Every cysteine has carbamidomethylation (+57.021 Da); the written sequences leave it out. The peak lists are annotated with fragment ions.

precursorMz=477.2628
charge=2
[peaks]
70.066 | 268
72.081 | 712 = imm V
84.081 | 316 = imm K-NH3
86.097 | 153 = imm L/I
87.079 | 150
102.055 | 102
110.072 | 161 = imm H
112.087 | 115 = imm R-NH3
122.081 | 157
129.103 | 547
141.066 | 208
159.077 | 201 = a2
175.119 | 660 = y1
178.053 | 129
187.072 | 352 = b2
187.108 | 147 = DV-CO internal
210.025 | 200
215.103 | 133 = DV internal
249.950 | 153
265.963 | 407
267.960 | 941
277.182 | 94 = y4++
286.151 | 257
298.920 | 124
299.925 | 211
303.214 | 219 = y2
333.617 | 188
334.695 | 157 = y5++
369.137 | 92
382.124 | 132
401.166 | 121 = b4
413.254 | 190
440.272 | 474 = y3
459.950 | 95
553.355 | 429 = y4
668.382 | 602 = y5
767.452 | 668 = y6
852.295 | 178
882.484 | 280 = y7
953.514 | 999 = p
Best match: ADVDLHKR
Chance of being right: 0.99
Mass error: +2.1 ppm; Intensity explained: 60%; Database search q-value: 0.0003; Protein match: Small ribosomal subunit protein uS13A (RPS18A, P0CX55); Protein positions: 50-57; Order not shown by the fragments: none

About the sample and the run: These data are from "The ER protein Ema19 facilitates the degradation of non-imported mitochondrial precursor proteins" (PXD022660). Species in the dataset: Chlamydomonas reinhardtii and Saccharomyces cerevisiae. Sample conditions: material: cell lysate; medium: full medium with 2% glucose; extract: GFP-Trap co-immunoprecipitation, on-bead tryptic digest. The peptides come from proteins digested with trypsin. The mass spectrometer was Q Exactive HF. Multiply charged fragments may be listed at their singly charged m/z, since the data were charge-deconvoluted.